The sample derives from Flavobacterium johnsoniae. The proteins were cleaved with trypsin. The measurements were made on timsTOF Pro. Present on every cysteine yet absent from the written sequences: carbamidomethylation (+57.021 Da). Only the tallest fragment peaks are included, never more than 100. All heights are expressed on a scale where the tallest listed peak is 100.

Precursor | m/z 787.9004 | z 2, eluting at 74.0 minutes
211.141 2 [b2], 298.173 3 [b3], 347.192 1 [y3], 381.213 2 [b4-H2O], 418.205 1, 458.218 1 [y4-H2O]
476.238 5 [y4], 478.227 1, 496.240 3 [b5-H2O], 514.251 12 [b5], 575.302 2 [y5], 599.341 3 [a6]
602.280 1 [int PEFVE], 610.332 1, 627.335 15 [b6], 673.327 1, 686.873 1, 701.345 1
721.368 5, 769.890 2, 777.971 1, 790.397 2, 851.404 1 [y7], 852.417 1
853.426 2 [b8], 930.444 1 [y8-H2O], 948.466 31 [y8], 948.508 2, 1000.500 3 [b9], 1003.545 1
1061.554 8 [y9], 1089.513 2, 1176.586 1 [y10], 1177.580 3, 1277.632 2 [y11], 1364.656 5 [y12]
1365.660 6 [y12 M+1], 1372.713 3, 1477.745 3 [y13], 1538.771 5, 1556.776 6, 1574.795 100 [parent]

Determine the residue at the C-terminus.
Lysine, written K.

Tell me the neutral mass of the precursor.
1573.786 Da, obtained as 2 × (m/z − 1.00728).

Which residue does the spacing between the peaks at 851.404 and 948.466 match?
The interval measures 97.062 and matches proline (P), residue mass 97.053.

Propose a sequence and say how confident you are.
  PISTDLPEFVEAEK 0.99

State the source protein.
succinate dehydrogenase (SAMN05444388_109143, A0A1M5S6G5), residues 496 to 509.

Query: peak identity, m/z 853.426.
m/z 853.426: b8, the first 8 residues (PISTDLPE), charge 1+.